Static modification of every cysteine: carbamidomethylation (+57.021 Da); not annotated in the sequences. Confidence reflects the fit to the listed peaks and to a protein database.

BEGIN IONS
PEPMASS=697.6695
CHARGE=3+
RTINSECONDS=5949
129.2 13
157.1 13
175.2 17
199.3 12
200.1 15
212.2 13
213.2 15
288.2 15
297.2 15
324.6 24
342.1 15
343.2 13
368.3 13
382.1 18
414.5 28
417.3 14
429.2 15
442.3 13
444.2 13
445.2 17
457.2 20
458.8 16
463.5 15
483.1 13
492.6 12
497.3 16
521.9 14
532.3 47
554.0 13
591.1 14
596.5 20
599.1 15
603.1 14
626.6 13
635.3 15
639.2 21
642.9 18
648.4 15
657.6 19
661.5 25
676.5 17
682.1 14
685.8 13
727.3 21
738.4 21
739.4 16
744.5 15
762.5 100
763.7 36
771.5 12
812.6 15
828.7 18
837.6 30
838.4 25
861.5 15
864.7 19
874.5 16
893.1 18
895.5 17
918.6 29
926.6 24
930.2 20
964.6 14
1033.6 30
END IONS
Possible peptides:
1. GDGGMTLVELAEGVTEDEIR - high
Modified residues: none
Matched intensity: 26%
Backbone bonds with an ion: 9 of 19
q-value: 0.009
Species: Methylorubrum extorquens
Peak identities:
  762.5 y6+
  532.3 y4+
  837.6 y15++
  918.6 y8+
  661.5 y5+
  175.2 y1+
  744.5 y6-H2O+
  288.2 y2+
  861.5 y7+
  417.3 y3+
  212.2 b3-H2O+

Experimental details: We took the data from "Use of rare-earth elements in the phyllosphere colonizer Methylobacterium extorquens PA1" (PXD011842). The sample is from Methylorubrum extorquens PA1. Conditions of this sample: strain: PA1; material: bacterial cells. Digestion of the proteins employed trypsin. The instrument in this experiment was Orbitrap Fusion; ions were fragmented by HCD. The fragment scans are low resolution (about ±0.5 m/z).